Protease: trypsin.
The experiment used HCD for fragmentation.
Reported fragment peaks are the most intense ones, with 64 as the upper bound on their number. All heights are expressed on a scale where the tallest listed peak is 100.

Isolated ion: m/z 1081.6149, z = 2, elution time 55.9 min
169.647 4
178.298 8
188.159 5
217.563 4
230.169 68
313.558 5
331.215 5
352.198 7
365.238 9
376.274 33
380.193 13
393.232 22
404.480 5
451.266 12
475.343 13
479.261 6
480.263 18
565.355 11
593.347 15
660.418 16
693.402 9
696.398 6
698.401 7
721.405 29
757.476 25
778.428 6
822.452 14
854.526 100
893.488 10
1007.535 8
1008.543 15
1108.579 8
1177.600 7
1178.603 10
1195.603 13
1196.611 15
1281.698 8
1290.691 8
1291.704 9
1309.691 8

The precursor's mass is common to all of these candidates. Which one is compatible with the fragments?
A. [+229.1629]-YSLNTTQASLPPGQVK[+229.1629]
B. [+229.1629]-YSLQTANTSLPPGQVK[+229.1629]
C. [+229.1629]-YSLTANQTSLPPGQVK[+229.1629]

Candidate B. Matches among the b and y ions: 10 for A, 14 for B and 11 for C.

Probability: 0.99
Explained peaks: whole tag = 230.17; a1 = 365.24; y1 = 376.27; internal PPGQ = 380.19; b1 = 393.23; y2 = 475.34; internal PPGQV = 479.26; b2 = 480.26; a3 = 565.36; b3 = 593.35; y4 = 660.42; b4 = 721.41; y5 = 757.48; b5 = 822.45; y6 = 854.53; b6 = 893.49; b7 = 1007.54; b8 = 1108.58; b9-18 = 1177.60; b9 = 1195.60; b9 isotope = 1196.61; b10-18 = 1290.69; b10-18 isotope = 1291.70